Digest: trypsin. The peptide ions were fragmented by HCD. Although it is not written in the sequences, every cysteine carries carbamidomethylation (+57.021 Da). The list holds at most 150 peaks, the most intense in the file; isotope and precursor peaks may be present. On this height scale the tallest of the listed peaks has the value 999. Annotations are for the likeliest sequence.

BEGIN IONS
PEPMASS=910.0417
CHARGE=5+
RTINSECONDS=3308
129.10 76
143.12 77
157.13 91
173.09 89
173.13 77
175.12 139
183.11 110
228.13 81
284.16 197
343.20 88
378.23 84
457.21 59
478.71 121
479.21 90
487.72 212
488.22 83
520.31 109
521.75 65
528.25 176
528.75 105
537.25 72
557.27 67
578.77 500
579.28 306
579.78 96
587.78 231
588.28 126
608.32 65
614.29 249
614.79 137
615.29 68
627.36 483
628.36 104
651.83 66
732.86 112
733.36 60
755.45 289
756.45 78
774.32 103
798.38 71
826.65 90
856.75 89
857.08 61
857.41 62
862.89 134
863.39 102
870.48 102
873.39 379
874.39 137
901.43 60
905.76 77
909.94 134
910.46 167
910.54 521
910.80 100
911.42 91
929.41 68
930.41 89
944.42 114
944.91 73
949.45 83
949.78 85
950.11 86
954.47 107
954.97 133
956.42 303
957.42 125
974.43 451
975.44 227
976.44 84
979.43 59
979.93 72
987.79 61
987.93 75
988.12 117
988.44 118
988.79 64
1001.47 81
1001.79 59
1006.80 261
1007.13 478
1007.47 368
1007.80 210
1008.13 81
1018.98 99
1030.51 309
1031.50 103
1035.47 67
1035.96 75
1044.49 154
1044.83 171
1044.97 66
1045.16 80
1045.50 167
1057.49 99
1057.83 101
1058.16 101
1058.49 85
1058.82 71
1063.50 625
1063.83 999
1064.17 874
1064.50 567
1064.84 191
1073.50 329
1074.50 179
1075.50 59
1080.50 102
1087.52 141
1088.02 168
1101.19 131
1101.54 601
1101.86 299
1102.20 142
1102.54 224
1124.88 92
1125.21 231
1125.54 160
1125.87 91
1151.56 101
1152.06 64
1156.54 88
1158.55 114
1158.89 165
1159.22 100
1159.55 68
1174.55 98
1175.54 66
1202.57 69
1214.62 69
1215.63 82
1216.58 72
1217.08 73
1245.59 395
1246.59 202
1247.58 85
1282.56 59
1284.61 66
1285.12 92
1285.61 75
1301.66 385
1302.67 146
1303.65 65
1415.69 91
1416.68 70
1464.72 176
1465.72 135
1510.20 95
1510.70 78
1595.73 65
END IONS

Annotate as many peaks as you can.
175.12 y1, 627.36 y5, 755.45 y6, 378.23 y6^2+, 870.48 y7, 1030.51 y8, 1101.54 y9, 1214.62 y10, 1301.66 y11, 1464.72 y12, 732.86 y12^2+, 954.47 y16^2+, 1018.98 y17^2+, 1087.52 y18^2+, 1151.56 y19^2+, 1284.61 y21^2+, 856.75 y21^3+, 905.76 y22^3+, 949.45 y23^3+, 987.79 y24^3+, 1006.80 y25^3+, 1044.49 y26^3+, 1063.50 y27^3+, 1101.19 y28^3+, 1124.88 y29^3+, 1158.55 y30^3+, 228.13 b2, 774.32 b6, 873.39 b7, 974.43 b8, 487.72 b8^2+, 1073.50 b9, 537.25 b9^2+, 1174.55 b10, 587.78 b10^2+, 1245.59 b11, 1415.69 b13, 956.42 b8-H2O, 478.71 b8-H2O^2+, 528.25 b9-H2O^2+, 1156.54 b10-H2O, 578.77 b10-H2O^2+, 614.29 b11-H2O^2+, 1045.50 a9, 173.09 int. TA, 343.20 int. TAIG, 479.21 b8-H2O^2+ M+1, 488.22 b8^2+ M+1, 528.75 b9-H2O^2+ M+1, 579.28 b10-H2O^2+ M+1, 579.78 b10-H2O^2+ M+2, 588.28 b10^2+ M+1, 614.79 b11-H2O^2+ M+1, 615.29 b11-H2O^2+ M+2, 628.36 y5 M+1, 733.36 y12^2+ M+1, 756.45 y6 M+1, 857.08 y21^3+ M+1, 857.41 y21^3+ M+2, 874.39 b7 M+1, 949.78 y23^3+ M+1, 950.11 y23^3+ M+2, 954.97 y16^2+ M+1, 957.42 b8-H2O M+1, 975.44 b8 M+1, 976.44 b8 M+2, 988.12 y24^3+ M+1, 1007.13 y25^3+ M+1, 1007.47 y25^3+ M+2, 1007.80 y25^3+ M+3, 1031.50 y8 M+1, 1044.83 y26^3+ M+1, 1045.16 y26^3+ M+2, 1063.83 y27^3+ M+1, 1064.17 y27^3+ M+2, 1064.50 y27^3+ M+3, 1074.50 b9 M+1, 1088.02 y18^2+ M+1, 1102.54 y9 M+1, 1125.21 y29^3+ M+1, 1125.54 y29^3+ M+2, 1125.87 y29^3+ M+3, 1152.06 y19^2+ M+1, 1158.89 y30^3+ M+1, 1159.22 y30^3+ M+2, 1159.55 y30^3+ M+3, 1175.54 b10 M+1, 1215.63 y10 M+1, 1246.59 b11 M+1, 1285.12 y21^2+ M+1, 1302.67 y11 M+1, 1465.72 y12 M+1

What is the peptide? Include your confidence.
[Carbamyl]-ALCDRDVTVTAIGIGDMFHEKHESENLYSIACDKPQQVR [99%]